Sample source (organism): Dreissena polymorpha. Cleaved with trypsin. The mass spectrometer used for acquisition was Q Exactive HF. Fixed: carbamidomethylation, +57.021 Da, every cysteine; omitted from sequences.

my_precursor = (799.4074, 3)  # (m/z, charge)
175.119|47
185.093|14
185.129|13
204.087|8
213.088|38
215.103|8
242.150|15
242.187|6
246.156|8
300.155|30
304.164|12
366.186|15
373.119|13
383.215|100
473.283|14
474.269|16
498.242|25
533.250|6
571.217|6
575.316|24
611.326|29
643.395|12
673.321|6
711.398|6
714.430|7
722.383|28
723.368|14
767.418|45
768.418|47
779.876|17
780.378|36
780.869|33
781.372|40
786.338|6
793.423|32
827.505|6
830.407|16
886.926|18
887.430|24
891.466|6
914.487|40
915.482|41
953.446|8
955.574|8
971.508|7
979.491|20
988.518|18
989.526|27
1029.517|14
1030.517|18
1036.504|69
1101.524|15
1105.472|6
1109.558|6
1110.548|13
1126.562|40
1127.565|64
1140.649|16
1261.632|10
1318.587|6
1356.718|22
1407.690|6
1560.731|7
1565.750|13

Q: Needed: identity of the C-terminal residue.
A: R, arginine.

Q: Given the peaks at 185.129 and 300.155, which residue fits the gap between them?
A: The difference is 115.026, which corresponds to aspartate (D), residue mass 115.027.

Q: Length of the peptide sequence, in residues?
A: Residue count: 25.

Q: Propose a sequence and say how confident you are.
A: IADAPILHSATGGGVGGEAFTAVER
Estimated confidence: 0.90

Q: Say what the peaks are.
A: 175.119 y1, 185.129 b2, 300.155 b3, 304.164 y2, 474.269 y4, 575.316 y5, 722.383 y6, 793.423 y7, 979.491 y9, 989.526 b10, 1036.504 y10, 1261.632 b14, 1407.690 y15, 1565.750 y17
Probably mixed in: LQSEGGAQLAGIIAGGR, charge 2, m/z 799.44; its peaks: 242.150 b2, 473.283 y5, 714.430 y8, 827.505 y9, 955.574 y10, 1140.649 y13, 1356.718 y15